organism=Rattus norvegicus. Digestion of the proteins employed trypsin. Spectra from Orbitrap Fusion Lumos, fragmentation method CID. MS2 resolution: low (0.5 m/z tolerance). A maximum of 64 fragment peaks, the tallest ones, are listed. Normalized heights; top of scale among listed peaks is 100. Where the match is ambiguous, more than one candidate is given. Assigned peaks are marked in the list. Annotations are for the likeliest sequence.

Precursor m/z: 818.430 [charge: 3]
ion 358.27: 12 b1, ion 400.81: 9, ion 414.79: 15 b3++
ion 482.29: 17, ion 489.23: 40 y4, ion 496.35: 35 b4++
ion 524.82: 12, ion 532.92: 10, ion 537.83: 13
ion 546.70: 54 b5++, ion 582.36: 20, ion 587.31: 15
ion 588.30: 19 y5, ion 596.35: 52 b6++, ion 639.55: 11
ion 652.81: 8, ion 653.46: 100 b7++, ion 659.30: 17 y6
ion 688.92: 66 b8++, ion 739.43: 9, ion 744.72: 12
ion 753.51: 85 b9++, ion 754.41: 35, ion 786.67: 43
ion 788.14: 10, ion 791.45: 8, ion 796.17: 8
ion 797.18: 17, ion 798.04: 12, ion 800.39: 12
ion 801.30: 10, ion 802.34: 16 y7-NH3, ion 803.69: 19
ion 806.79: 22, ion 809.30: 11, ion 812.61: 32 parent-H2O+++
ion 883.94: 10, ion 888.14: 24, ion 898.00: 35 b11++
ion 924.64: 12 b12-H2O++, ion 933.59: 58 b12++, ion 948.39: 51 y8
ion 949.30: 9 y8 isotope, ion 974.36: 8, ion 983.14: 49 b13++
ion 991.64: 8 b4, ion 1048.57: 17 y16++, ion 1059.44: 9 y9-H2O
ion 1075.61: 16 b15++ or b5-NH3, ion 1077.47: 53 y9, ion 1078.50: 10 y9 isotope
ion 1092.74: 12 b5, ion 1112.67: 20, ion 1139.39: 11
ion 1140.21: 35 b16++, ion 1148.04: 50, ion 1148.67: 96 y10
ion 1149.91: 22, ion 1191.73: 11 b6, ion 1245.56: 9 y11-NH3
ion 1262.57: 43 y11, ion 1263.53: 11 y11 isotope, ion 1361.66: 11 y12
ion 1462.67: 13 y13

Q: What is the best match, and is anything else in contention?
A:
1. (tmt)-QK(tmt)LYTVNAEEC(cam)AVGQER [very high, 99%]

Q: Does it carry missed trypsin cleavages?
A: The enzyme failed to cut after K2, giving a count of 1.

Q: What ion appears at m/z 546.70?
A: The peak at m/z 546.70 belongs to b5++, i.e. the first 5 residues (QKLYT), charge 2+.

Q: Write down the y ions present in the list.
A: y4, y5, y6, y8, y9, y10, y11, y12, y13 and y16.

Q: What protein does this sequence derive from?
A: Enoyl-CoA delta isomerase 2 (Eci3, A0A0G2K277), residues 319 to 335.